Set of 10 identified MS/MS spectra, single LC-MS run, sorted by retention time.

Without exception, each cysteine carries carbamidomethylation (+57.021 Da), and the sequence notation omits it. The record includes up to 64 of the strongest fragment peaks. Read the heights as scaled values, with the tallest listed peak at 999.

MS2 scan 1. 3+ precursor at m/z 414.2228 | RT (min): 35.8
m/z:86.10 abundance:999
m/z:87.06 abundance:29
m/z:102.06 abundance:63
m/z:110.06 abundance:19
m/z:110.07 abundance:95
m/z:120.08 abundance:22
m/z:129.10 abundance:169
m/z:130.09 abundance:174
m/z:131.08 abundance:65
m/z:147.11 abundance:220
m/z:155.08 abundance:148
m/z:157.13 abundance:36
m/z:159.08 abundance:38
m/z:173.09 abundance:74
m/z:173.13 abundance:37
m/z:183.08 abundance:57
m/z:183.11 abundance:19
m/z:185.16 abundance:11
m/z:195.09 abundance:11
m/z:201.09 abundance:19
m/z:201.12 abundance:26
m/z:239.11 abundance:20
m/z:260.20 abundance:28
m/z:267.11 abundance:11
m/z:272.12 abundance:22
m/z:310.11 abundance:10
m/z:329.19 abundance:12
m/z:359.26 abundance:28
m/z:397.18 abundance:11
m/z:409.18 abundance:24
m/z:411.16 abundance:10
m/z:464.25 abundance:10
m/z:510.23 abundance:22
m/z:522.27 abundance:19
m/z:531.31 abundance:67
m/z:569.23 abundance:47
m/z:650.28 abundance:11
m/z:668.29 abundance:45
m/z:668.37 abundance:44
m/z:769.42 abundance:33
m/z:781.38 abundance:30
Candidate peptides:
  EALSATHGDVIK [0.99]
Mods: none; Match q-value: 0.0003; Observed mass: 1239.647 Da; Stretches of unproven order: E1-A2, S4-A5, G8-D9
Annotation: immonium L/I = 86.10, y1 = 147.11, y1-NH3 = 130.09, y1-H2O = 129.10, immonium H = 110.07, a2 = 173.09, y5 = 531.31, int SA-CO = 131.08, a1 = 102.06, b2-H2O = 183.08, y6 = 668.37, int SA = 159.08, int LS-CO = 173.13, y7 = 769.42, y2 = 260.20, y3 = 359.26, int LS = 201.12, int HGDV = 409.18, int GDV = 272.12, int TH = 239.11, b2 = 201.09, int LS-H2O = 183.11, int HG = 195.09, int SATH = 397.18, y9++ = 464.25, int HGD = 310.11, int THGD = 411.16

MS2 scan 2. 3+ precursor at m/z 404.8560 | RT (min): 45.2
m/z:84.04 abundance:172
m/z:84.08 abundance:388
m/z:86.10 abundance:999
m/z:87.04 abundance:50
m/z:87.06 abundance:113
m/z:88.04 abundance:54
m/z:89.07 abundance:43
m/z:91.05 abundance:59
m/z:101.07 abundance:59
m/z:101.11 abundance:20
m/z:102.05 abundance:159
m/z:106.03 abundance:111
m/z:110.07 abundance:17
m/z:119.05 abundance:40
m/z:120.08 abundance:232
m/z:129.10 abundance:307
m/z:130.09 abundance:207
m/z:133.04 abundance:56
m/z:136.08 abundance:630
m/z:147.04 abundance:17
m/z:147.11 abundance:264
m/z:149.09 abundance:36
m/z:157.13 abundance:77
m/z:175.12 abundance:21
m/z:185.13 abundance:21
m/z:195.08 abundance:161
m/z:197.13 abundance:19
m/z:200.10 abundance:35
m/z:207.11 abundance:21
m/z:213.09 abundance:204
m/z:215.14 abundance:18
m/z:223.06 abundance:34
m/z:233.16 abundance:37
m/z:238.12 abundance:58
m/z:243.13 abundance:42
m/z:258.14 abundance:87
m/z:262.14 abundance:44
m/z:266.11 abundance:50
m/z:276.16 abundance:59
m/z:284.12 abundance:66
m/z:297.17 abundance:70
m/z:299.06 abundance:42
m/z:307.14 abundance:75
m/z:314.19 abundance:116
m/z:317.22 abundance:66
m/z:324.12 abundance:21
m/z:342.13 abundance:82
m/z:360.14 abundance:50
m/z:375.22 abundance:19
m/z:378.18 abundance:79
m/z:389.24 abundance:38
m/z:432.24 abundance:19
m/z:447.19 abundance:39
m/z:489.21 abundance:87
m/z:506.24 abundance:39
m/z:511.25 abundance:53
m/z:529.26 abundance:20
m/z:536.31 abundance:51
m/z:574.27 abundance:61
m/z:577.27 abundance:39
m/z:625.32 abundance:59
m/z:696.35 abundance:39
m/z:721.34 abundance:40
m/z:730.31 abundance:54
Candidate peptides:
  ETELYAQACK [0.99]
Mods: only the fixed ones; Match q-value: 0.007; Protein match: Formamidase (amiF, A0A0B2DY50); Observed mass: 1211.546 Da; Stretches of unproven order: E1-E3, L4-Y5
Annotation: immonium L/I = 86.10, immonium Y = 136.08, immonium K-NH3 = 84.08, y1-H2O = 129.10, y1 = 147.11, y1-NH3 = 130.09, b2-H2O = 213.09, immonium E-H2O = 84.04, a1 = 102.05, y4-NH3 = 489.21, b3-H2O = 342.13, y3 = 378.18, y2 = 307.14, immonium Q = 101.07, immonium C(cam) = 133.04, b3 = 360.14, int EL = 243.13, y4 = 506.24, y5 = 577.27, int AQ = 200.10, immonium K = 101.11, int EL-CO = 215.14

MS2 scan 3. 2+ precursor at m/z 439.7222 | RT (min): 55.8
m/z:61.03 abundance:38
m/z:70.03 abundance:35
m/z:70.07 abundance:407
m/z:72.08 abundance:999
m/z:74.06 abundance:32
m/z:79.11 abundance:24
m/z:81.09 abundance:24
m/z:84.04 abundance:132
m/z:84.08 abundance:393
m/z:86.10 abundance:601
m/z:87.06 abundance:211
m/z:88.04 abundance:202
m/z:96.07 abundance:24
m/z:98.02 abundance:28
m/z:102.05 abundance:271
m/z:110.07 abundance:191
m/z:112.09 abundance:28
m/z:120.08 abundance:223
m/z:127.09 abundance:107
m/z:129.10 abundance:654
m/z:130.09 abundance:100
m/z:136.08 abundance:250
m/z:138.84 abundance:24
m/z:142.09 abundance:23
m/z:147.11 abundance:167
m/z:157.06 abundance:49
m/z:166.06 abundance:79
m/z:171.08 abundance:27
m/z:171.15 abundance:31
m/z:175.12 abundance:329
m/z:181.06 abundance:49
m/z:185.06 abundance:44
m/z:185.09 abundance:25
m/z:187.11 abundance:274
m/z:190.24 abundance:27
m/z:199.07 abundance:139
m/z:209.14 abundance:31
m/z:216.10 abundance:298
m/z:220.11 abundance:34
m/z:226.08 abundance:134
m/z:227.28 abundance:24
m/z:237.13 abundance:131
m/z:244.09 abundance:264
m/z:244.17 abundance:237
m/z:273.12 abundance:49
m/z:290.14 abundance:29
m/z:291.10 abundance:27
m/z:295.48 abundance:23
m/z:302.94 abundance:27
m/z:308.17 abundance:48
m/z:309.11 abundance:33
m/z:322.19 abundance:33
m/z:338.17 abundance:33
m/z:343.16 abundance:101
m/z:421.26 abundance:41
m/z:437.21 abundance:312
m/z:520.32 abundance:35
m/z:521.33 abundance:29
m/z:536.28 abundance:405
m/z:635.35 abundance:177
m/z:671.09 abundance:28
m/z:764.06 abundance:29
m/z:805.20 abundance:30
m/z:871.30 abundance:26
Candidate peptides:
  NEVVFDR [0.95]
Mods: none; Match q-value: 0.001; Protein match: UvrABC system protein B (uvrB, P94846); Observed mass: 877.430 Da; Stretches of unproven order: N1-E2
Annotation: immonium V = 72.08, y4 = 536.28, y1 = 175.12, y3 = 437.21, a2 = 216.10, immonium E = 102.05, b2 = 244.09, immonium F = 120.08, a1 = 87.06, immonium D = 88.04, y5 = 635.35, b2-H2O = 226.08, immonium E-H2O = 84.04, b3 = 343.16, y2-NH3 = 273.12, y2 = 290.14, immonium R-NH3 = 112.09

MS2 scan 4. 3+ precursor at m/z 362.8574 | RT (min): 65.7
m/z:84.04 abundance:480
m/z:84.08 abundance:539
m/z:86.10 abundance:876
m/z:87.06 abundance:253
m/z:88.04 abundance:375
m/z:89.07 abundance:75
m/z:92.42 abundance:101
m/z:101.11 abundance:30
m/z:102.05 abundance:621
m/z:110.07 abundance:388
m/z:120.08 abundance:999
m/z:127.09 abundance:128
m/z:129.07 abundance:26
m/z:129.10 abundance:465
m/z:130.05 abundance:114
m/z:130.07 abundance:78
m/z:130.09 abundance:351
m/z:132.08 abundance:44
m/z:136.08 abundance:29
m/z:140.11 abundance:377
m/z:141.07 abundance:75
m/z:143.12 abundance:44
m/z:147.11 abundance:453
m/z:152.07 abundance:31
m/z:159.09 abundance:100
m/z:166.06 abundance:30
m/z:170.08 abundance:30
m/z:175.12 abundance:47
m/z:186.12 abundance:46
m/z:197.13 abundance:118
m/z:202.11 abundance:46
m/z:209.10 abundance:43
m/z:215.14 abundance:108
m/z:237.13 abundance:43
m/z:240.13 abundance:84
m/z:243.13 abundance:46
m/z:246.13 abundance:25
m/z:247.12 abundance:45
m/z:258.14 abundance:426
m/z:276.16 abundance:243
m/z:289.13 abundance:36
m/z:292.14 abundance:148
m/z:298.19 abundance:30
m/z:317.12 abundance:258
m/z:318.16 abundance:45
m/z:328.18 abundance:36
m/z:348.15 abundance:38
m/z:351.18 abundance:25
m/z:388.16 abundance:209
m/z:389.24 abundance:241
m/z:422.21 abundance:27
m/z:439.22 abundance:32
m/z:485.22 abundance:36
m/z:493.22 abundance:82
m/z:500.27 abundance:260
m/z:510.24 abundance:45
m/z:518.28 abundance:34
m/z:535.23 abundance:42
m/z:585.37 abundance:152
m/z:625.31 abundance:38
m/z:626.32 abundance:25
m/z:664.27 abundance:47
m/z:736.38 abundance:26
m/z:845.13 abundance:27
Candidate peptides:
  NVHAFEIEK [0.99]
Mods: none; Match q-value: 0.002; Protein match: Probable septum site-determining protein MinC (minC, O25693); Observed mass: 1085.550 Da; Stretches of unproven order: N1-H3
Annotation: immonium F = 120.08, immonium L/I = 86.10, immonium E = 102.05, immonium K-NH3 = 84.08, immonium E-H2O = 84.04, y1-H2O = 129.10, y1 = 147.11, y2-H2O = 258.14, immonium H = 110.07, y1-NH3 = 130.09, y4-H2O = 500.27, a1 = 87.06, y2 = 276.16, y3 = 389.24, int EI-CO = 215.14, a2 = 186.12, int EI = 243.13, int HA = 209.10, int VH = 237.13, int AFE = 348.15, int HAFE = 485.22, y4 = 518.28, immonium K = 101.11, b4 = 422.21, y6 = 736.38, b3 = 351.18

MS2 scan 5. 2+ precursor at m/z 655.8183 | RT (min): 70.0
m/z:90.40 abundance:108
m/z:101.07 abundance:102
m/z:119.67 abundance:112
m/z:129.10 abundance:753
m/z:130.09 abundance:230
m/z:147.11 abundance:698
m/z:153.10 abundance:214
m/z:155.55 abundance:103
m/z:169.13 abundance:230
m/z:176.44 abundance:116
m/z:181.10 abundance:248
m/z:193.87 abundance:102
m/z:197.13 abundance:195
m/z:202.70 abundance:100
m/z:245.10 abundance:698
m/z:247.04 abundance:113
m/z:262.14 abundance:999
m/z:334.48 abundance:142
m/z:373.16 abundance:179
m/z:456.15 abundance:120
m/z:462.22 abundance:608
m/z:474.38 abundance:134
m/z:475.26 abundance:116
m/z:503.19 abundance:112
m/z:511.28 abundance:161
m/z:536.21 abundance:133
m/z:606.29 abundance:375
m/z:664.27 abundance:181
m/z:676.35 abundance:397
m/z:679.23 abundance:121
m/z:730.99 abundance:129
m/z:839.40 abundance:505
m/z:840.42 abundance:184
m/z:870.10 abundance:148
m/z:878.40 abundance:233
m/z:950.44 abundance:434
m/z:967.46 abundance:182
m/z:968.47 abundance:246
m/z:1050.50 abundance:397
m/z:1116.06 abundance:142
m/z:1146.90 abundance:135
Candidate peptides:
  VPM(+15.99)QYTIAEDK [0.99]
Mods: oxidation on M3; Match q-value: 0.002; Observed mass: 1309.622 Da; Stretches of unproven order: T6-I7, A8-E9
Annotation: y2 = 262.14, y1-H2O = 129.10, y1 = 147.11, int PM(+15.99) = 245.10, y4 = 462.22, y7 = 839.40, y8-NH3 = 950.44, y6 = 676.35, y10++ = 606.29, y1-NH3 = 130.09, a2 = 169.13, b2 = 197.13, y8 = 967.46, immonium Q = 101.07

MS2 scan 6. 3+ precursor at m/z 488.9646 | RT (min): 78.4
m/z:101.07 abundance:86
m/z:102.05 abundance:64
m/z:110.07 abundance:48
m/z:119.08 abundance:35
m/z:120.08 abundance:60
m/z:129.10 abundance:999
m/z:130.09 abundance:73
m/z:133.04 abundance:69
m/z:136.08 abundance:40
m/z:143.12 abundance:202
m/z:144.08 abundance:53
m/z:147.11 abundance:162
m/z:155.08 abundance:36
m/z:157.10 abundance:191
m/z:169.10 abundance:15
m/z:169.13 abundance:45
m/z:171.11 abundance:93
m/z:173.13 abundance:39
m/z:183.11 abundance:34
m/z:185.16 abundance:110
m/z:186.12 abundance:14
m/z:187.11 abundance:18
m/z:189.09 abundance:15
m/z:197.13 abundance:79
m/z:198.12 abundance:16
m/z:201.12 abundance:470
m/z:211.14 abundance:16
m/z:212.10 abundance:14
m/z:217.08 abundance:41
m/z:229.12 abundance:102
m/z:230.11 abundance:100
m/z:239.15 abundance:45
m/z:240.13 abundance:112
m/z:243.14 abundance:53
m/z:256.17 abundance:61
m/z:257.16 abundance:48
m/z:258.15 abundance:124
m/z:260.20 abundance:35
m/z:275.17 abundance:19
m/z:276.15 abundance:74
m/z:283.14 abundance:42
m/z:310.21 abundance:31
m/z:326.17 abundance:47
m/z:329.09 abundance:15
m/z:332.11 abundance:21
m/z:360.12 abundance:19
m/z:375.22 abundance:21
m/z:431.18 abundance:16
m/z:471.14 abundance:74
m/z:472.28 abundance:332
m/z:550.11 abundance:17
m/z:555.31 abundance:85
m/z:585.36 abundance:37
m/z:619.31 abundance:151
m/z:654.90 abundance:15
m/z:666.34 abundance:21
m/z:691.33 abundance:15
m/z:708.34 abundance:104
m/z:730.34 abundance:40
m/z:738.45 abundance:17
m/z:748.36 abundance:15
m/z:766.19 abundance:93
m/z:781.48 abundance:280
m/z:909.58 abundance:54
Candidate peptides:
  GVVATQKPVIPVEK [0.99]
Mods: none; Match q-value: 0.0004; Observed mass: 1463.872 Da; Stretches of unproven order: G1-V2, A4-Q6, P8-V9
Annotation: a2 = 129.10, int VE-CO = 201.12, y4 = 472.28, y7 = 781.48, int VA-CO = 143.12, b2 = 157.10, y1 = 147.11, y2-H2O = 258.15, int VE = 229.12, int TQ = 230.11, int VA = 171.11, immonium Q = 101.07, int PV = 197.13, y2 = 276.15, y1-NH3 = 130.09, immonium E = 102.05, b3 = 256.17, y8 = 909.58, int QK = 257.16, int PVE = 326.17, int PV-CO = 169.13, y5 = 585.36, int PVI = 310.21, y3 = 375.22, int IP = 211.14, y12++ = 654.90, int TQ-H2O = 212.10

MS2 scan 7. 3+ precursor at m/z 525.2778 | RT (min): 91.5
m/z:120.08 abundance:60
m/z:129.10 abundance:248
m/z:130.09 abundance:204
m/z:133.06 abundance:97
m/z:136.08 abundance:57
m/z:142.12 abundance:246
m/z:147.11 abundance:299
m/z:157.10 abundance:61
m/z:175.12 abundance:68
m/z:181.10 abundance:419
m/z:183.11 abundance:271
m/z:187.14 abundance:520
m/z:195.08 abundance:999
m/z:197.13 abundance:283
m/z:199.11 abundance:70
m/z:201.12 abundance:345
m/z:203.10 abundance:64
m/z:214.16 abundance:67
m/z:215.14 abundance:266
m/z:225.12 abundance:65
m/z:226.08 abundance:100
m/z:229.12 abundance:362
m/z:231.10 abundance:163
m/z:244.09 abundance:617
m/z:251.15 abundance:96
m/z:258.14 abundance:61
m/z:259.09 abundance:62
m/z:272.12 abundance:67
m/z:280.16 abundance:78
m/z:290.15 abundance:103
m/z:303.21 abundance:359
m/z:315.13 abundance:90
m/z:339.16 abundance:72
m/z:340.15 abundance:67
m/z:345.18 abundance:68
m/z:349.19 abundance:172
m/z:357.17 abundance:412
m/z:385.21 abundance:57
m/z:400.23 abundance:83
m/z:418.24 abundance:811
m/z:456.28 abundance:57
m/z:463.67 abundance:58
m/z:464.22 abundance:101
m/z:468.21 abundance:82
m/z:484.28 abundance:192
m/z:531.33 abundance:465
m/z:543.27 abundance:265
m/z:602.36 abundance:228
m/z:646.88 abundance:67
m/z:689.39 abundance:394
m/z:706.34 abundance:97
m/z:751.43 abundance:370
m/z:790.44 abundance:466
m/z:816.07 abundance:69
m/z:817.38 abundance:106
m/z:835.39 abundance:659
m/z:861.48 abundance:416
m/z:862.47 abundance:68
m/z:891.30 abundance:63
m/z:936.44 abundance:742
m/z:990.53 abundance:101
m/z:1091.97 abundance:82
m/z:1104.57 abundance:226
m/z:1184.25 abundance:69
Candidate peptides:
  IDQLNEATSAIDRK [0.99]
Mods: none; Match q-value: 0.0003; Protein match: Cytotoxin-associated protein A (CagA, A0A455WYF1); Observed mass: 1572.812 Da; Stretches of unproven order: I1-D2
Annotation: y3 = 418.24, y7 = 790.44, y4 = 531.33, y8 = 861.48, b3 = 357.17, y6 = 689.39, b2 = 229.12, y2 = 303.21, a2 = 201.12, y1 = 147.11, y1-H2O = 129.10, y5 = 602.36, y10 = 1104.57, y1-NH3 = 130.09, y9 = 990.53, int NEA = 315.13, y3-H2O = 400.23, b3-H2O = 339.16, b3-NH3 = 340.15
Probably mixed in: ITEELDAMK (2+, m/z 525.26): b2 = 215.14, y3 = 349.19, y4 = 464.22, y6 = 706.34, y7 = 835.39, y8 = 936.44

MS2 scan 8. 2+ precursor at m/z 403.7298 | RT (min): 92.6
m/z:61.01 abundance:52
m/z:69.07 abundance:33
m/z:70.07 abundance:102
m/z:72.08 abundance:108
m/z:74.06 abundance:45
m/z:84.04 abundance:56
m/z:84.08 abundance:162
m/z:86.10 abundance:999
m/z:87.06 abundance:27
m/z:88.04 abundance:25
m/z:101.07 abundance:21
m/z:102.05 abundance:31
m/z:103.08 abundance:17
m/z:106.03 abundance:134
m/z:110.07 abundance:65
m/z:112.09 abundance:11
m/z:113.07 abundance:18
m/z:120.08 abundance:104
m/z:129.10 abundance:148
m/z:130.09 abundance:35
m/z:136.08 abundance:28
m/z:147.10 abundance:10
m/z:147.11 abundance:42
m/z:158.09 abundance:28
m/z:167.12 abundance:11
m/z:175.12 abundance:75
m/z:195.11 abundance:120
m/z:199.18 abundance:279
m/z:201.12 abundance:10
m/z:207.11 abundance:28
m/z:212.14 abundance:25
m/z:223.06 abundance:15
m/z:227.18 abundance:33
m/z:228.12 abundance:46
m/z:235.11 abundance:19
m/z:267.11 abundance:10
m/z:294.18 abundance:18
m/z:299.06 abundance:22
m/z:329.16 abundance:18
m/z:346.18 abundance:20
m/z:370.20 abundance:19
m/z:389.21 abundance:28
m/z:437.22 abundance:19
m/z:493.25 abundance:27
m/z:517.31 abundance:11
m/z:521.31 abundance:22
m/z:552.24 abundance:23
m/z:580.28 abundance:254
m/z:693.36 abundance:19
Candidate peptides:
  LISFNGR [0.98]
Mods: none; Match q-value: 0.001; Observed mass: 805.445 Da; Stretches of unproven order: N5-G6
Annotation: immonium L/I = 86.10, a2 = 199.18, y5 = 580.28, immonium F = 120.08, y1 = 175.12, b2 = 227.18, int SF-CO = 207.11, y1-NH3 = 158.09, immonium N = 87.06, y4 = 493.25, y3 = 346.18, int SF = 235.11, y6 = 693.36, y3-NH3 = 329.16, immonium R-NH3 = 112.09, int IS = 201.12

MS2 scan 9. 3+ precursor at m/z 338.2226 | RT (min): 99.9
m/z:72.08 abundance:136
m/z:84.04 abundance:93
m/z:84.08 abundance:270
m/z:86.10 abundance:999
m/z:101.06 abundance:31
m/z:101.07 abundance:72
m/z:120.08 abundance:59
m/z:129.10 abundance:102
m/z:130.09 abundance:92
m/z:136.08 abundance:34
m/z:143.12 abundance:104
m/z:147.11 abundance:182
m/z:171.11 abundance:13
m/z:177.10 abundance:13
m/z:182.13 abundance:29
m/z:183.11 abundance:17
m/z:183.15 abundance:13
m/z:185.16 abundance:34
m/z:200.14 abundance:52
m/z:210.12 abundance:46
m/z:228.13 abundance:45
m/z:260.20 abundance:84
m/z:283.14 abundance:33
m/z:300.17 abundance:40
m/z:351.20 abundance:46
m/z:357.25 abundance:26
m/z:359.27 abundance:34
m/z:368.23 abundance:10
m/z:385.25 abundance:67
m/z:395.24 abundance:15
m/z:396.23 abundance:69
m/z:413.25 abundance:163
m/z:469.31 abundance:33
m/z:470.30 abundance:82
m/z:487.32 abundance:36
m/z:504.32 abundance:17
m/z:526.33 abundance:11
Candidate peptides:
  KGNLLQVIK [0.99]
Mods: none; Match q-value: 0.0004; Protein match: Uridylate kinase (pyrH, P56106); Observed mass: 1011.646 Da; Stretches of unproven order: K1-N3
Annotation: immonium L/I = 86.10, immonium K-NH3 = 84.08, y1 = 147.11, b4 = 413.25, immonium V = 72.08, y1-H2O = 129.10, immonium Q-NH3 = 84.04, y1-NH3 = 130.09, y2 = 260.20, y4-NH3 = 470.30, immonium Q = 101.07, b4-NH3 = 396.23, a4 = 385.25, int NL-CO = 200.14, int NL = 228.13, b3 = 300.17, y4 = 487.32, y3 = 359.27, b3-NH3 = 283.14, y4-H2O = 469.31, y6++ = 357.25, b4-H2O = 395.24, b5 = 526.33, b7-H2O++ = 368.23

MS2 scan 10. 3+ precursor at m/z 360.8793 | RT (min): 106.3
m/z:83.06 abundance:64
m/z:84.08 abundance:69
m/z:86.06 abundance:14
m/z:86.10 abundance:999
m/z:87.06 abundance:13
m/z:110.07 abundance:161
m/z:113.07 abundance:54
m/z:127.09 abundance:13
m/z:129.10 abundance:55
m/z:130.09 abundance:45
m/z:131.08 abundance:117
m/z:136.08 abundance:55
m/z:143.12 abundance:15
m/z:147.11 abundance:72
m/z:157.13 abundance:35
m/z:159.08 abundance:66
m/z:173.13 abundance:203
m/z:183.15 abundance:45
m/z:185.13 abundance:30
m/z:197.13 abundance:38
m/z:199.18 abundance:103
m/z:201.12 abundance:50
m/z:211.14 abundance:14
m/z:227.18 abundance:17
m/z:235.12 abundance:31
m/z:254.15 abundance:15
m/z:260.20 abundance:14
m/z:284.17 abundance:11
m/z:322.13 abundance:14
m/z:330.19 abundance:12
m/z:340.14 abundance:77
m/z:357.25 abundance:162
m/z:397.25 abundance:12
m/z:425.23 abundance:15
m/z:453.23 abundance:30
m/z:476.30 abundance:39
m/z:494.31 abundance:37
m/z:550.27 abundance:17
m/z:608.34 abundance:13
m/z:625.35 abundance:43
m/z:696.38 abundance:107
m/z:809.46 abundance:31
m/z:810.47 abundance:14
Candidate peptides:
  ASLIAMHPIK [0.99]
Mods: none; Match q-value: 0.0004; Observed mass: 1079.616 Da; Stretches of unproven order: A1-S2
Annotation: immonium L/I = 86.10, int SL-CO = 173.13, y3 = 357.25, immonium H = 110.07, a2 = 131.08, y6 = 696.38, int LI-CO = 199.18, int AMH = 340.14, y1 = 147.11, immonium K-NH3 = 84.08, b2 = 159.08, y1-H2O = 129.10, int SL = 201.12, int PI-CO = 183.15, y1-NH3 = 130.09, y5 = 625.35, y4-H2O = 476.30, y4 = 494.31, int IA-CO = 157.13, int HP = 235.12, y7 = 809.46, int IAMH = 453.23, int IA = 185.13, int LI = 227.18, b3-H2O = 254.15, int PI = 211.14, y2 = 260.20

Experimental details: The sample: organism: Helicobacter pylori. The peptides result from digestion with trypsin.